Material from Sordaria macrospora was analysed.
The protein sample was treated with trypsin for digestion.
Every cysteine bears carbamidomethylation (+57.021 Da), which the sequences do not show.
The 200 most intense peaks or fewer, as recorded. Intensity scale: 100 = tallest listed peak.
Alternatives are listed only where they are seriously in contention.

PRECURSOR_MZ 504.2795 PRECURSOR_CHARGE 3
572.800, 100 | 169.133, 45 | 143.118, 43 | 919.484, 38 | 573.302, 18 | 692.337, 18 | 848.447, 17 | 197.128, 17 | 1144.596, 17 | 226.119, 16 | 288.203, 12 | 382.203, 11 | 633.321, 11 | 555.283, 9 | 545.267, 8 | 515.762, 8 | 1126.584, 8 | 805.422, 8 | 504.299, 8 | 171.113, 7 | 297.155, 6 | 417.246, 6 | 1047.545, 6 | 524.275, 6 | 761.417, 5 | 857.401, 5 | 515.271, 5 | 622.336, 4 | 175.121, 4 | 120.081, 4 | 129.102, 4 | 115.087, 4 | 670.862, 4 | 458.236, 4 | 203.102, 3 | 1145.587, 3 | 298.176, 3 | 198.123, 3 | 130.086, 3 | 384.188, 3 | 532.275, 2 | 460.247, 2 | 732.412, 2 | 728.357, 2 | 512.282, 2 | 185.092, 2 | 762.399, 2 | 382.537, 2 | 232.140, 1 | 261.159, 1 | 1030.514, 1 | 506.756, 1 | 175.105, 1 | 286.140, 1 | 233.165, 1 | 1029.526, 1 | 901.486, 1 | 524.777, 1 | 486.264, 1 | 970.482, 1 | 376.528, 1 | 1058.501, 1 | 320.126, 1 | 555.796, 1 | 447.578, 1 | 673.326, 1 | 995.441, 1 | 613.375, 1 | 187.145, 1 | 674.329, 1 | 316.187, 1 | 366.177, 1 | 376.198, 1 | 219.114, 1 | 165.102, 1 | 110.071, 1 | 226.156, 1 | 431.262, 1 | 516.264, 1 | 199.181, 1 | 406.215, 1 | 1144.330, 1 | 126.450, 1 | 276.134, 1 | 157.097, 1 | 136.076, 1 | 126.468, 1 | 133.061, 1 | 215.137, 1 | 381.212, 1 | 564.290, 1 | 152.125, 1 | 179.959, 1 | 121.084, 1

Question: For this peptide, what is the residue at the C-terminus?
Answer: Arginine, symbol R.

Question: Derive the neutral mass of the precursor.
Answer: Neutral mass = 3 × (m/z − 1.00728) = 1509.817 Da.

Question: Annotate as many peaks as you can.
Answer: y10++ at 572.800, internal PV-CO at 169.133, a2 at 143.118, y8 at 919.484, y10++ M+1 at 573.302, y7 at 848.447, internal PV at 197.128, y10 at 1144.596, internal PQ at 226.119, y2 at 288.203, y5 at 633.321, y9-NH3++ at 515.762, y10-H2O at 1126.584, b2 at 171.113, internal PQA at 297.155, y3 at 417.246, y9 at 1047.545, y9++ at 524.275, y6 at 761.417, y9-H2O++ at 515.271, y11++ at 622.336, y1 at 175.121, y12++ at 670.862, internal PQ-CO at 198.123, internal PQAS at 384.188, y4 at 532.275, y8++ at 460.247, internal PQASK at 512.282, y9-NH3 at 1030.514, y9-H2O at 1029.526, y9++ M+1 at 524.777, y12+++ at 447.578, y9-NH3++ M+1 at 516.264, y6++ at 381.212, y10-NH3++ at 564.290

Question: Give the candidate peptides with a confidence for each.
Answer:
1. GIPVPQASKTDELR, probability 0.99